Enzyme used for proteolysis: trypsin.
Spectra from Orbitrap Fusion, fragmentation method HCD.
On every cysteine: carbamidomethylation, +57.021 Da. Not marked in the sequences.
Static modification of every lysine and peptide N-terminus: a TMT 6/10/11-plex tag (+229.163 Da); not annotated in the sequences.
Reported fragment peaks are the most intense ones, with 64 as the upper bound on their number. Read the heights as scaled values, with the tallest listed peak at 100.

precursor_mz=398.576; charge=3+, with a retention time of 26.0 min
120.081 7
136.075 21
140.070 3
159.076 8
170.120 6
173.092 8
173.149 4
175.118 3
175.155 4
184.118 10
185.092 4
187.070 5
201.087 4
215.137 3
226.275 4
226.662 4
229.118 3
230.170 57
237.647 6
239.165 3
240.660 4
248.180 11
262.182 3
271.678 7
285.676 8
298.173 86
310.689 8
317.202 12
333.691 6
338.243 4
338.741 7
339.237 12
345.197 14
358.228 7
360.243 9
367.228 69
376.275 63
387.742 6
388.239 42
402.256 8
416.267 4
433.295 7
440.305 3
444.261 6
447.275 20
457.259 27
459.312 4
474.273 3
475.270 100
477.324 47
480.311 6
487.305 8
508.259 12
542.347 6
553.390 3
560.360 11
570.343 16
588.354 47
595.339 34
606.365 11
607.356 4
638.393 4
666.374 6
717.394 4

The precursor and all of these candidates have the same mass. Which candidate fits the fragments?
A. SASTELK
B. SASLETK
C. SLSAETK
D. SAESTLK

The answer is B, SASLETK. Matched b and y ions by option: 4 for A, 9 for B, 7 for C and 3 for D.

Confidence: 98%
Fragment annotation: {"b_3": 475.270, "y_1": 376.275, "intact tag": 230.170, "b_4": 588.354, "y_2": 477.324, "b_2": 388.239, "b_3-H2O": 457.259, "a_3": 447.275, "b_4-H2O": 570.343, "b_1": 317.202, "a_4": 560.360, "y_3": 606.365, "a_2": 360.243, "int(AS)": 159.076, "b_5": 717.394, "y_2-H2O": 459.312, "y_2++": 239.165}